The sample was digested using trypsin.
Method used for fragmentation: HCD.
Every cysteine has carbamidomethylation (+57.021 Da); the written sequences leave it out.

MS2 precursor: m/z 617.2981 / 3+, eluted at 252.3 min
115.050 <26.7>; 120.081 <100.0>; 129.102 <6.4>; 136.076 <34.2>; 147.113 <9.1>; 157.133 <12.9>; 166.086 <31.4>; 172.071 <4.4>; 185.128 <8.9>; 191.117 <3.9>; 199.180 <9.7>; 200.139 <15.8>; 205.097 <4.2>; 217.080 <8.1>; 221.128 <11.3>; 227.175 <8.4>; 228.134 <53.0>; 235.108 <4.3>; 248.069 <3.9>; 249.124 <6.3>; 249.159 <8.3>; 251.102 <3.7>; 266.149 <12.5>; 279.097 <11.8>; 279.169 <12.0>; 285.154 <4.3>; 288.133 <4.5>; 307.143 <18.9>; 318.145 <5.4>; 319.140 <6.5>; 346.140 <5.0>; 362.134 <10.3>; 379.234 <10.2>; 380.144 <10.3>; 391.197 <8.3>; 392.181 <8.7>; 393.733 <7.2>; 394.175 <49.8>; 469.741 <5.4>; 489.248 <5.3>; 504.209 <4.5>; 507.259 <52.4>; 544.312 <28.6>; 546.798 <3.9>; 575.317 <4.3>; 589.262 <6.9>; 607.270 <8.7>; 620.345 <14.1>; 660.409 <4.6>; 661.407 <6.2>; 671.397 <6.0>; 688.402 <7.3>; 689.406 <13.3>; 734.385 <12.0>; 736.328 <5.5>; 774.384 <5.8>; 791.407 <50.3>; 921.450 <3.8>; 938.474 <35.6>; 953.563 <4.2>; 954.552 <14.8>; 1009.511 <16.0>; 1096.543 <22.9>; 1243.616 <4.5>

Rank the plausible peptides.
1. [Carbamyl]-ALYDTFSAFGNILSCK | very strong

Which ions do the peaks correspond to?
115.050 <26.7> b1; 120.081 <100.0> F immonium; 129.102 <6.4> y1-H2O; 136.076 <34.2> Y immonium; 147.113 <9.1> y1; 157.133 <12.9> unassigned; 166.086 <31.4> unassigned; 172.071 <4.4> internal-GN; 185.128 <8.9> unassigned; 191.117 <3.9> unassigned; 199.180 <9.7> internal-IL-CO; 200.139 <15.8> a2; 205.097 <4.2> internal-FG; 217.080 <8.1> internal-DT; 221.128 <11.3> internal-TF-CO; 227.175 <8.4> internal-IL; 228.134 <53.0> b2; 235.108 <4.3> internal-FS; 248.069 <3.9> internal-SC; 249.124 <6.3> internal-TF; 249.159 <8.3> unassigned; 251.102 <3.7> internal-YD-CO; 266.149 <12.5> unassigned; 279.097 <11.8> internal-YD; 279.169 <12.0> unassigned; 285.154 <4.3> internal-GNI; 288.133 <4.5> unassigned; 307.143 <18.9> y2; 318.145 <5.4> unassigned; 319.140 <6.5> internal-FGN; 346.140 <5.0> unassigned; 362.134 <10.3> internal-YDT-H2O; 379.234 <10.2> unassigned; 380.144 <10.3> internal-YDT; 391.197 <8.3> b3; 392.181 <8.7> internal-LYD; 393.733 <7.2> unassigned; 394.175 <49.8> y3; 469.741 <5.4> y8++; 489.248 <5.3> y4-H2O; 504.209 <4.5> unassigned; 507.259 <52.4> y4; 544.312 <28.6> unassigned; 546.798 <3.9> unassigned; 575.317 <4.3> unassigned; 589.262 <6.9> b5-H2O; 607.270 <8.7> b5; 620.345 <14.1> y5; 660.409 <4.6> unassigned; 661.407 <6.2> unassigned; 671.397 <6.0> unassigned; 688.402 <7.3> unassigned; 689.406 <13.3> unassigned; 734.385 <12.0> y6; 736.328 <5.5> b6-H2O; 774.384 <5.8> y7-NH3; 791.407 <50.3> y7; 921.450 <3.8> y8-NH3; 938.474 <35.6> y8; 953.563 <4.2> unassigned; 954.552 <14.8> unassigned; 1009.511 <16.0> y9; 1096.543 <22.9> y10; 1243.616 <4.5> y11

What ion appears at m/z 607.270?
The peak at m/z 607.270 is b5: the first 5 residues (ALYDT), charge 1+.

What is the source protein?
Polyadenylate-binding protein 1 (PABPC1, P11940), residues 114 to 129 (not unique: other genes encoding it, 1).